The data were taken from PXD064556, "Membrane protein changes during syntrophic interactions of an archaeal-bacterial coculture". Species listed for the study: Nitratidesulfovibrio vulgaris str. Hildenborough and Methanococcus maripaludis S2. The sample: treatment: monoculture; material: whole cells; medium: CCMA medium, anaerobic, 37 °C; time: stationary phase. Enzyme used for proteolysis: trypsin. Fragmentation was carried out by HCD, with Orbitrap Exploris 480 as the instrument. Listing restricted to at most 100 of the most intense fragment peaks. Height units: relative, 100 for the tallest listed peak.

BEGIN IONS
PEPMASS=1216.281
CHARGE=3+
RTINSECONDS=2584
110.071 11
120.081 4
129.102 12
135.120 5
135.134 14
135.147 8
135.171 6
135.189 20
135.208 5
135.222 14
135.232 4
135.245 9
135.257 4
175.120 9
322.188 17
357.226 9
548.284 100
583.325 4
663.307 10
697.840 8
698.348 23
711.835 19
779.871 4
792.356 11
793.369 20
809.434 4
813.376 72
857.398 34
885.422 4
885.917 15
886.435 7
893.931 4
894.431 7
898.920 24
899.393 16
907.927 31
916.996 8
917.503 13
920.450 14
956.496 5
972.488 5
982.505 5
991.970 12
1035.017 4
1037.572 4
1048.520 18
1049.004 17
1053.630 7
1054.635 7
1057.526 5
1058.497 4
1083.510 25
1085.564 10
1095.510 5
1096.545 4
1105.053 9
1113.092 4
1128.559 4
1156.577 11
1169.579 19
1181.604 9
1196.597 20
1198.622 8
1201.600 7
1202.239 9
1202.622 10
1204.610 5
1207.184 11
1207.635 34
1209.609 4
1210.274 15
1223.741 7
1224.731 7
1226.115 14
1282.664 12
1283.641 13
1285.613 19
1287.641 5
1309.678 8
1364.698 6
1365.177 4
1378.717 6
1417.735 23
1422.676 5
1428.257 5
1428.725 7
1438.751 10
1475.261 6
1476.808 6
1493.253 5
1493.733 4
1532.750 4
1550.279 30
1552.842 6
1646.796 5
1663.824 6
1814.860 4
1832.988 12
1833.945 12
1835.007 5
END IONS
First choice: TVRPEDDPFVEHYQTPAILEILYKEDPEFR, probability 99%
Mods: none
Chemical formula: C167H248N40O52
Calculated mass: 3645.7991 Da
Intensity explained: 61%
Bonds covered: 22 of 29
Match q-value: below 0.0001
From protein: DUF2193 domain-containing protein (MMP0961, Q6LYM9)
Organism: Methanococcus maripaludis
Residues the ladder does not order: T1-R3, P4-E5, P8-V10, P16-A17, P27-E28
Peak labels: 110.071 imm H | 120.081 imm F | 175.120 y(1) | 322.188 y(2) | 357.226 b(3) | 548.284 y(4) | 583.325 b(5) | 663.307 y(5) | 698.348 b(6) | 711.835 b(12)++ | 792.356 y(6) | 793.369 b(13)++ | 813.376 b(7) | 857.398 b(14)++ | 898.920 b(15)-H2O++ | 907.927 b(15)++ | 916.996 y(15)++ | 917.503 y(15)++ iso1 | 920.450 y(7) | 991.970 b(17)++ | 1048.520 b(18)++ | 1083.510 y(8) | 1096.545 b(19)-NH3++ | 1105.053 b(19)++ | 1113.092 y(18)++ | 1156.577 b(10) | 1169.579 b(20)++ | 1181.604 y(19)++ | 1196.597 y(9) | 1210.274 prec-H2O+++ | 1226.115 b(21)++ | 1282.664 b(22)++ | 1285.613 b(11) | 1309.678 y(10) | 1417.735 y(23)++ | 1422.676 b(12) | 1428.257 b(24)++ | 1475.261 y(24)++ | 1532.750 y(25)++ | 1550.279 b(26)++ | 1814.860 b(15) | 1832.988 y(15)